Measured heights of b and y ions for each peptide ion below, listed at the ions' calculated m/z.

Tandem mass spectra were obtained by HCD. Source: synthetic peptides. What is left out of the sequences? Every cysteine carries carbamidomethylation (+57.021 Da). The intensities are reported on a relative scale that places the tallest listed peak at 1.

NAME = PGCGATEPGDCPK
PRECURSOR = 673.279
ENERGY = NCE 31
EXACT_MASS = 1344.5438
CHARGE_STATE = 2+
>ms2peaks
mz 147.113 abund 0.02 (y1) / mz 155.081 abund 0.07 (b2) / mz 244.166 abund 0.10 (y2)
mz 315.112 abund 0.13 (b3) / mz 372.134 abund 0.05 (b4) / mz 404.196 abund 0.12 (y3)
mz 443.171 abund 0.09 (b5) / mz 519.223 abund 0.01 (y4) / mz 544.218 abund 0.02 (b6)
mz 576.245 abund 0.03 (y5) / mz 596.242 abund 0.03 (y11++) / mz 673.297 abund 1.00 (y6)
mz 802.340 abund 0.07 (y7) / mz 903.388 abund 0.16 (y8) / mz 942.362 abund 0.04 (b10)
mz 974.425 abund 0.06 (y9) / mz 1031.446 abund 0.17 (y10) / mz 1102.393 abund 0.02 (b11)
mz 1191.477 abund 0.03 (y11) / mz 1248.498 abund 0.11 (y12)
END

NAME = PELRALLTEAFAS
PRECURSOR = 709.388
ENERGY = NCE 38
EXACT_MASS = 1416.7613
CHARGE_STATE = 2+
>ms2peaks
mz 106.050 abund 0.16 (y1) / mz 177.087 abund 0.37 (y2) / mz 227.103 abund 0.20 (b2)
mz 324.155 abund 0.06 (y3) / mz 340.187 abund 0.04 (b3) / mz 340.708 abund 0.20 (b6++)
mz 397.250 abund 0.37 (b7++) / mz 447.774 abund 0.39 (b8++) / mz 496.288 abund 0.14 (b4)
mz 512.295 abund 0.83 (b9++) / mz 547.814 abund 0.29 (b10++) / mz 567.325 abund 0.09 (b5)
mz 680.409 abund 0.36 (b6) / mz 793.493 abund 0.54 (b7) / mz 894.541 abund 0.26 (b8)
mz 1023.583 abund 1.00 (b9) / mz 1094.620 abund 0.99 (b10) / mz 1191.673 abund 0.02 (y11)
mz 1241.689 abund 0.11 (b11) / mz 1320.716 abund 0.01 (y12)
END

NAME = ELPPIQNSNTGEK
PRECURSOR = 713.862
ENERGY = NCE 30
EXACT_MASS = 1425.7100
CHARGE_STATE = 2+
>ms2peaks
mz 147.113 abund 0.01 (y1) / mz 243.134 abund 0.02 (b2) / mz 544.273 abund 0.05 (y10++)
mz 592.799 abund 1.00 (y11++) / mz 749.342 abund 0.02 (y7) / mz 877.401 abund 0.02 (y8)
mz 1087.538 abund 0.06 (y10) / mz 1184.591 abund 0.04 (y11)
END

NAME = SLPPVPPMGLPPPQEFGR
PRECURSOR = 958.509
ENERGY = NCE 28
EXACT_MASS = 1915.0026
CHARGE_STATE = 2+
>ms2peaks
mz 298.176 abund 0.02 (b3) / mz 395.229 abund 0.01 (b4) / mz 494.297 abund 0.04 (b5)
mz 711.864 abund 0.45 (y13++) / mz 830.416 abund 0.01 (y7) / mz 858.451 abund 1.00 (y16++)
mz 927.468 abund 0.13 (y8) / mz 989.549 abund 0.03 (b10) / mz 1097.574 abund 0.02 (y10)
mz 1325.667 abund 0.01 (y12) / mz 1422.720 abund 0.14 (y13)
END

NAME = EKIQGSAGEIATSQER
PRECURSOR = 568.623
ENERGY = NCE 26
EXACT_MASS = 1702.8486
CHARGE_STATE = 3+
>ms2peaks
mz 175.119 abund 0.03 (y1) / mz 258.145 abund 0.02 (b2) / mz 260.130 abund 0.02 (y4++)
mz 304.162 abund 0.04 (y2) / mz 310.654 abund 0.08 (y5++) / mz 346.172 abund 0.05 (y6++)
mz 371.229 abund 0.04 (b3) / mz 386.203 abund 0.01 (b8++) / mz 402.714 abund 0.06 (y7++)
mz 432.220 abund 0.12 (y3) / mz 450.725 abund 0.13 (b9++) / mz 499.287 abund 0.05 (b4)
mz 507.267 abund 0.08 (b10++) / mz 519.252 abund 0.41 (y4) / mz 542.785 abund 0.05 (b11++)
mz 593.309 abund 0.03 (b12++) / mz 603.291 abund 0.02 (y12++) / mz 620.300 abund 1.00 (y5)
mz 691.337 abund 0.93 (y6) / mz 714.378 abund 0.03 (b7) / mz 771.400 abund 0.06 (b8)
mz 804.421 abund 0.15 (y7) / mz 900.442 abund 0.72 (b9) / mz 933.464 abund 0.02 (y8)
mz 1013.526 abund 0.13 (b10) / mz 1084.563 abund 0.05 (b11)
END

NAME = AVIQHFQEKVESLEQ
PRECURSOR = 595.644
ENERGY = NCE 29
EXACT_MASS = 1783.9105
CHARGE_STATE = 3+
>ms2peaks
mz 147.076 abund 1.00 (y1) / mz 171.113 abund 0.13 (b2) / mz 276.119 abund 0.05 (y2)
mz 284.197 abund 0.04 (b3) / mz 541.293 abund 0.03 (b9++) / mz 549.314 abund 0.04 (b5)
mz 590.827 abund 0.04 (b10++) / mz 655.349 abund 0.08 (b11++) / mz 687.338 abund 0.04 (y11++)
mz 696.383 abund 0.05 (b6) / mz 698.865 abund 0.08 (b12++) / mz 755.407 abund 0.07 (b13++)
mz 807.910 abund 0.05 (y13++) / mz 819.928 abund 0.07 (b14++) / mz 824.441 abund 0.07 (b7)
mz 953.484 abund 0.11 (b8) / mz 1081.579 abund 0.02 (b9)
END

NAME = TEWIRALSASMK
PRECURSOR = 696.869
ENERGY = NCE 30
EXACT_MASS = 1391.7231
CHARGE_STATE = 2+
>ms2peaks
mz 147.113 abund 1.00 (y1) / mz 231.098 abund 0.25 (b2) / mz 278.153 abund 0.25 (y2)
mz 365.185 abund 0.42 (y3) / mz 417.177 abund 0.08 (b3) / mz 523.254 abund 0.25 (y5)
mz 558.296 abund 0.08 (b10++) / mz 581.824 abund 0.58 (y10++) / mz 863.477 abund 0.08 (y8)
mz 870.483 abund 0.33 (b7) / mz 957.515 abund 0.25 (b8) / mz 1028.552 abund 0.33 (b9)
mz 1115.584 abund 0.92 (b10) / mz 1162.640 abund 0.17 (y10) / mz 1246.625 abund 0.58 (b11)
END

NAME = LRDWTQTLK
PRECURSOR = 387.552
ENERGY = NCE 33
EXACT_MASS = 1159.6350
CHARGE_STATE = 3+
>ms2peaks
mz 147.113 abund 1.00 (y1) / mz 260.197 abund 0.42 (y2) / mz 270.192 abund 0.20 (b2)
mz 286.153 abund 0.04 (b4++) / mz 361.245 abund 0.32 (y3) / mz 385.219 abund 0.86 (b3)
mz 489.303 abund 0.24 (y4) / mz 571.299 abund 0.42 (b4) / mz 590.351 abund 0.14 (y5)
mz 672.346 abund 0.12 (b5) / mz 800.405 abund 0.06 (b6)
END

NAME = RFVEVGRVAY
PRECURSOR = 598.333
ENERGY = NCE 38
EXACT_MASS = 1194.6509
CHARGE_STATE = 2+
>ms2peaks
mz 182.081 abund 0.68 (y1) / mz 253.118 abund 0.28 (y2) / mz 304.177 abund 0.08 (b2)
mz 403.245 abund 0.14 (b3) / mz 422.743 abund 0.83 (b7++) / mz 472.277 abund 0.16 (b8++)
mz 507.796 abund 0.18 (b9++) / mz 508.288 abund 1.00 (y4) / mz 532.288 abund 0.67 (b4)
mz 565.309 abund 0.17 (y5) / mz 631.356 abund 0.43 (b5) / mz 664.378 abund 0.47 (y6)
mz 688.378 abund 0.37 (b6) / mz 793.420 abund 0.29 (y7) / mz 892.489 abund 0.54 (y8)
mz 1039.557 abund 0.56 (y9)
END

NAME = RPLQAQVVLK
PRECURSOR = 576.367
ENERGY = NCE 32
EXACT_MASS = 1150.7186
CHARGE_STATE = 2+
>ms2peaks
mz 147.113 abund 0.65 (y1) / mz 254.161 abund 0.02 (b2) / mz 260.197 abund 0.65 (y2)
mz 283.674 abund 0.04 (b5++) / mz 347.703 abund 0.40 (b6++) / mz 359.265 abund 0.17 (y3)
mz 367.245 abund 0.02 (b3) / mz 397.238 abund 0.49 (b7++) / mz 446.772 abund 0.18 (b8++)
mz 458.334 abund 0.03 (y4) / mz 495.304 abund 0.06 (b4) / mz 503.314 abund 0.02 (b9++)
mz 566.341 abund 0.06 (b5) / mz 657.429 abund 0.02 (y6) / mz 694.399 abund 0.53 (b6)
mz 793.468 abund 0.79 (b7) / mz 892.536 abund 1.00 (b8) / mz 995.625 abund 0.07 (y9)
mz 1005.620 abund 0.48 (b9)
END